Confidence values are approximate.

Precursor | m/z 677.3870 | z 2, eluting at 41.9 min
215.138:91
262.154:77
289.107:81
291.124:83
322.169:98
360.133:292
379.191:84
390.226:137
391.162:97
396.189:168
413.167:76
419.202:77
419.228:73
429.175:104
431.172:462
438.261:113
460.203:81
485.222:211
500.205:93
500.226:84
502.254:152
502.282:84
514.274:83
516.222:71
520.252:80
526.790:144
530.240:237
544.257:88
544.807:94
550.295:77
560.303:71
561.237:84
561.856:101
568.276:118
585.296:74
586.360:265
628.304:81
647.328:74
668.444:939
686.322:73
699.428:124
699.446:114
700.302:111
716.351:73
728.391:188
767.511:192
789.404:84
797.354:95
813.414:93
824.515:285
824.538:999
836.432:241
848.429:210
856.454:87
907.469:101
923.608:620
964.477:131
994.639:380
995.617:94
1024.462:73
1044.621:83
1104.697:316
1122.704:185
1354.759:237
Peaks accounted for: 668.444 [y6] | 767.511 [y7] | 824.538 [y8] | 923.608 [y9] | 994.639 [y10] | 1122.704 [y11] | 561.856 [y11 2+] | 360.133 [b3] | 431.172 [b4] | 530.240 [b5] | 686.322 [b7] | 413.167 [b4-H2O]
Proposed peptide: AC(cam)QAVGVPLLGLR, probability 0.99
Theoretical neutral mass: 1352.7598 Da
Bonds covered: 6 of 12
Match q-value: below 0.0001
Organism: Brucella abortus
Residues the ladder does not order: A1-C2, P8-R13

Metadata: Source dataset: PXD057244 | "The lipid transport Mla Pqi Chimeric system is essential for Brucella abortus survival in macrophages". The sample is from Brucella abortus. Conditions of this sample: material: cell lysate; extract: Strep-tag affinity pull-down of MpcA (MagStrep XT beads). Cleaved with trypsin. Analysis was carried out on timsTOF Pro.